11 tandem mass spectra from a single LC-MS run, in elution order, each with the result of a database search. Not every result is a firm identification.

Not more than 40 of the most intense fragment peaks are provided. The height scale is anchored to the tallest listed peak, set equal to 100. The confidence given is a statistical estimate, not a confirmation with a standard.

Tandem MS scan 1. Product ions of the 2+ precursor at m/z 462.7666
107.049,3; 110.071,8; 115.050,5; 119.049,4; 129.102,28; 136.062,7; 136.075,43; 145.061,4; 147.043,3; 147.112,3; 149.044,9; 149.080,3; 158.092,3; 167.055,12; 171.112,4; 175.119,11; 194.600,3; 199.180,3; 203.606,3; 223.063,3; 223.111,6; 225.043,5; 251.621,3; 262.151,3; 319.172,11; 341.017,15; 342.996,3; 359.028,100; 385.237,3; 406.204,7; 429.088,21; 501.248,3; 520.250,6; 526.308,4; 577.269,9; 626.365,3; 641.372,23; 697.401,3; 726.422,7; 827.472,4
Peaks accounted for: 175.119: y1 +R | 526.308: y4 +THL | 726.422: y6 +TV | 827.472: y7 +T | 319.172: b6++ | 158.092: y1-NH3 | 171.112: a2 | 110.071: imm H
First choice: PTTVTHLR [80%]

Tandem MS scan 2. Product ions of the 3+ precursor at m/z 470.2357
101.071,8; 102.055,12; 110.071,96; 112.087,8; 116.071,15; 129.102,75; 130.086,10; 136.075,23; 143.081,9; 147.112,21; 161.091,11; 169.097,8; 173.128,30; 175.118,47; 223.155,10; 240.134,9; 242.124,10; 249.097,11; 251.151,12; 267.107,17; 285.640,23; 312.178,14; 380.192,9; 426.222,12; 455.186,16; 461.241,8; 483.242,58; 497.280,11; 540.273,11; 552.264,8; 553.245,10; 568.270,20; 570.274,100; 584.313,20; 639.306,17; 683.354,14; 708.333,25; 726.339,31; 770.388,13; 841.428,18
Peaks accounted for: none
First choice: unknown

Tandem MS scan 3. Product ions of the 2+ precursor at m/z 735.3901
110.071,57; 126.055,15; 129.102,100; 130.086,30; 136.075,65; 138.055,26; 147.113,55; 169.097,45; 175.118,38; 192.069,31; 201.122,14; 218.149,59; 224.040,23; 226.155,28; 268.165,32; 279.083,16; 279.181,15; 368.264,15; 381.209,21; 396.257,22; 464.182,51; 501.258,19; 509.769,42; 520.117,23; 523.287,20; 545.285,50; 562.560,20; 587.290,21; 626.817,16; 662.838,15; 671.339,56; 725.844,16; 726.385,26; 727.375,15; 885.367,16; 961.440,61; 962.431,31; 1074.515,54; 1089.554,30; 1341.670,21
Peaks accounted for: 147.113: y1 +K | 218.149: y2 +A | 381.209: y3 +Y | 523.287: y5 +AA | 961.440: y9 | 1074.515: y10 +L | 587.290: y11++ +V | 1341.670: y13 +PA | 671.339: y13++ | 226.155: b2 +KP | 396.257: b4 +AV | 509.769: b10++ | 1089.554: b11 +A | 545.285: b11++ | 626.817: b12++ +Y | 129.102: y1-H2O | 130.086: y1-NH3 | 201.122: y2-NH3 | 662.838: y13-NH3++ | 279.181: b3-H2O | 501.258: b10-NH3++ | 368.264: a4 | 726.385: precursor-H2O++ | 169.097: internal PA | 268.165: internal PAV | 110.071: imm H | 136.075: imm Y
First choice: KPAVLGHDEAAYAK [99%]

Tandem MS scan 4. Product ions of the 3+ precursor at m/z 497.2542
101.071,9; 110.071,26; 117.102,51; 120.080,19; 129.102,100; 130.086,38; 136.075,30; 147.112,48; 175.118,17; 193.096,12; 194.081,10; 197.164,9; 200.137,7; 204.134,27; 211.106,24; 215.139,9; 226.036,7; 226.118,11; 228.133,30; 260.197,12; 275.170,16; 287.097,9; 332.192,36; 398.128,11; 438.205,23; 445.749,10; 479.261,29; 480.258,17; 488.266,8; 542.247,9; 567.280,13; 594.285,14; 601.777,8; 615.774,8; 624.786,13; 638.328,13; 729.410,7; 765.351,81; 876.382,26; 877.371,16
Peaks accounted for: 147.112: y1 +K | 260.197: y2 +I | 204.134: y3++ +F | 638.328: y5 +QC | 567.280: y9++ | 624.786: y10++ +D | 542.247: b9++ | 615.774: b10++ +F | 129.102: y1-H2O | 130.086: y1-NH3 | 101.071: imm Q | 110.071: imm H | 120.080: imm F
First choice: KLDKDDHQCFIK [90%]

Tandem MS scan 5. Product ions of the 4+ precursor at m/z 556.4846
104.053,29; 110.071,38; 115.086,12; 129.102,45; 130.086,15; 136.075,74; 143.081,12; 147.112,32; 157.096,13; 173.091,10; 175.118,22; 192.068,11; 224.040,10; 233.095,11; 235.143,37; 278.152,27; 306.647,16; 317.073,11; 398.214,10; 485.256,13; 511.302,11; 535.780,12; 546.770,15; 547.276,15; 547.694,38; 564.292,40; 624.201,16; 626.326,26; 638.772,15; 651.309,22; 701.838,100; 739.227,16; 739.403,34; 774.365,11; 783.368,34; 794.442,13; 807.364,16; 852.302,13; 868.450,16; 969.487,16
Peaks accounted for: 147.112: y1 +K | 278.152: y2 +M | 807.364: y9 | 638.772: y13++ | 129.102: y1-H2O | 130.086: y1-NH3 | 104.053: imm M | 110.071: imm H | 136.075: imm Y
First choice: YGHQAMAGMSMNHGATGGADMK [60%]

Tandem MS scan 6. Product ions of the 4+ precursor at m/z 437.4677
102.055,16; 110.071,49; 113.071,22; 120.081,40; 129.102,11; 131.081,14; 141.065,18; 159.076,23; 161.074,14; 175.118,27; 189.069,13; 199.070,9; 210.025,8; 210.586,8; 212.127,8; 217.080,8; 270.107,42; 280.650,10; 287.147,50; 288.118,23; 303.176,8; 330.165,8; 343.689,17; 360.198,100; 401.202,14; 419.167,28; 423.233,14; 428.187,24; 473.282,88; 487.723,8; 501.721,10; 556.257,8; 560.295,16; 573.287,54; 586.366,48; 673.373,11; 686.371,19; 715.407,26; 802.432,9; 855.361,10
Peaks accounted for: 175.118: y1 +R | 423.233: y3 +TF | 560.295: y4 +H | 280.650: y4++ | 673.373: y5 +L | 855.361: b8 | 428.187: b8++ | 501.721: b9++ +F | 110.071: imm H | 120.081: imm F
First choice: HRDTGSSNFALHTFR with an M+1 precursor [90%]

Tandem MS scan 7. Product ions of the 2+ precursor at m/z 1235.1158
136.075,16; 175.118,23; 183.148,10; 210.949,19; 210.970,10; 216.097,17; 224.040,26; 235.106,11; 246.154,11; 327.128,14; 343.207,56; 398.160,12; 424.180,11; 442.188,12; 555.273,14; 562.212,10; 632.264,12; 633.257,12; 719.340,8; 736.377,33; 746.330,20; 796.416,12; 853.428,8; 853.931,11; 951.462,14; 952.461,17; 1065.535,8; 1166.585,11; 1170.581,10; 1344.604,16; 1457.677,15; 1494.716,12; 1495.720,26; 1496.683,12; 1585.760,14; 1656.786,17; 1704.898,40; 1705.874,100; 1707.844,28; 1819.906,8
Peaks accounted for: 175.118: y1 +R | 246.154: y2 +A | 736.377: y6 | 952.461: y8 +SQ[+0.9840] | 1065.535: y9 +I | 1166.585: y10 +T | 1495.720: y14 | 853.428: y16++ +PI | 235.106: b2 +AY | 562.212: b5-NH3 | 632.264: b6-H2O | 633.257: b6-NH3 | 746.330: b7-NH3 | 216.097: internal NT | 136.075: imm Y | 853.931: y16++ isotope
First choice: AYENTALPIGSGQTISQ[+0.9840]PYMVAR with an M+1 precursor [90%]

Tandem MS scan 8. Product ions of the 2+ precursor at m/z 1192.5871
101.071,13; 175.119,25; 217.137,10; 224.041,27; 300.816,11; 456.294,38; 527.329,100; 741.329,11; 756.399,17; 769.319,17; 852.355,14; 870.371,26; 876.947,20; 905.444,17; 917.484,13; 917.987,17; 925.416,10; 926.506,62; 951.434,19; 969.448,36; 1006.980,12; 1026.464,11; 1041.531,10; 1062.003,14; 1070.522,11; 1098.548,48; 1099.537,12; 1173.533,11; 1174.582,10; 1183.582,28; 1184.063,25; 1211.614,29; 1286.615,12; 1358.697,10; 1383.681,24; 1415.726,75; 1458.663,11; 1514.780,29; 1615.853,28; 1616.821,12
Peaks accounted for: 175.119: y1 +R | 456.294: y4 +PAL | 527.329: y5 +A | 756.399: y7 +ND | 926.506: y9 +GI | 1041.531: y10 +D | 1098.548: y11 +G | 1358.697: y13 +FL | 1415.726: y14 +G | 1514.780: y15 +V | 1615.853: y16 +T | 876.947: y17++ +H | 1070.522: y21++ | 769.319: b7 | 870.371: b8 +T | 969.448: b9 +V | 1026.464: b10 +G | 1173.533: b11 +F | 1286.615: b12 +L | 1458.663: b14 +GD | 1062.003: y21-NH3++ | 852.355: b8-H2O | 951.434: b9-H2O | 217.137: a2 | 741.329: a7 | 1183.582: precursor-H2O++ | 1184.063: precursor-NH3++ | 101.071: imm Q
First choice: MLQSN[+0.9840]GHTVGFLGDGINDAPALR [95%]

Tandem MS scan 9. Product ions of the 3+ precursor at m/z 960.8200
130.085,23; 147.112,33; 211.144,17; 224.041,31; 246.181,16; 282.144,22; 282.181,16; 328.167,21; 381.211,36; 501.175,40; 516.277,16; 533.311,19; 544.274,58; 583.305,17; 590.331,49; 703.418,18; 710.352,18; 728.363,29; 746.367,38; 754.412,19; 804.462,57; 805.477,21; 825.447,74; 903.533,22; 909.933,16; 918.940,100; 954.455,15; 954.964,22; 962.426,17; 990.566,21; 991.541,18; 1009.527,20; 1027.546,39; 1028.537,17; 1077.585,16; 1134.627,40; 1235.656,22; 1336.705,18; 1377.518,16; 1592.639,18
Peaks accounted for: 147.112: y1 +K | 246.181: y2 +V | 533.311: y4 +C[+71.0371]L | 590.331: y5 +G | 703.418: y6 +L | 804.462: y7 +T | 903.533: y8 +V | 990.566: y9 +S | 1077.585: y10 +S | 1134.627: y11 +G | 1235.656: y12 +T | 1336.705: y13 +T | 130.085: y1-NH3 | 516.277: y4-NH3 | 746.367: y15-NH3++ | 282.181: internal PLA | 544.274: internal PSVYP
First choice: TTAPSVYPLAPVC[+71.0371]GDTTGSSVTLGC[+71.0371]LVK with an M+1 precursor [90%]

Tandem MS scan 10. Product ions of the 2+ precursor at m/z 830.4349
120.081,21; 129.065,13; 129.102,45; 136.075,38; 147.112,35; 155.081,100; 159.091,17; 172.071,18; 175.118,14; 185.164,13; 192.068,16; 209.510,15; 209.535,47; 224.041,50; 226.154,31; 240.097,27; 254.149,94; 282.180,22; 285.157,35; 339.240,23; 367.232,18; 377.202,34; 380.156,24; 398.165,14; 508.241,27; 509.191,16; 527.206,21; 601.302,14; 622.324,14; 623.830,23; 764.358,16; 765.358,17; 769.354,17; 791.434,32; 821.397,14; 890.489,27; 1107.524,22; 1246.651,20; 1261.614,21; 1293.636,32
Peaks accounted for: 147.112: y1 +K | 601.302: y4 +QYY | 764.358: y5 +Y | 1107.524: y8 +TEI | 1293.636: y10 +SV | 155.081: b2 +PG | 254.149: b3 +V | 367.232: b4 +I | 129.102: y1-H2O | 226.154: a3 | 339.240: a4 | 136.075: imm Y
First choice: PGVISVTEIYQYYK [99%]

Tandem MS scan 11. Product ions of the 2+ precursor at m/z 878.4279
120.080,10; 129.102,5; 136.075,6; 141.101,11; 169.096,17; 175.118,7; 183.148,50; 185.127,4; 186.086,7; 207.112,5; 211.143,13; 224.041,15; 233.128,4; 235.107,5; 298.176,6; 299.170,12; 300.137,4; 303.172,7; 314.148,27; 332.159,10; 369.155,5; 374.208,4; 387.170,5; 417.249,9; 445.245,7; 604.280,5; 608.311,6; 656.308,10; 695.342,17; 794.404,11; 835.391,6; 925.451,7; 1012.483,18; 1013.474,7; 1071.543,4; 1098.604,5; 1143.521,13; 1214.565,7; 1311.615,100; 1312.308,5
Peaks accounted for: 175.118: y1 +R | 303.172: y3 +GA | 374.208: y4 +A | 608.311: y6 +YA | 695.342: y7 +S | 794.404: y8 +V | 925.451: y9 +M | 1012.483: y10 +S | 1143.521: y11 +M | 1214.565: y12 +A | 656.308: y13++ +P | 235.107: b2 +FS | 332.159: b3 +P | 445.245: b4 +I | 1311.615: b12 | 314.148: b3-H2O | 207.112: a2 | 417.249: a4 | 141.101: internal PA-CO | 169.096: internal PA | 183.148: internal PI-CO | 211.143: internal PI | 298.176: internal SPI | 300.137: internal PAM | 387.170: internal PAMS | 120.080: imm F | 136.075: imm Y
First choice: FSPIPAMSMVSYAAGAR [99%]

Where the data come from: Digestion protease: trypsin. Spectra from Q Exactive HF.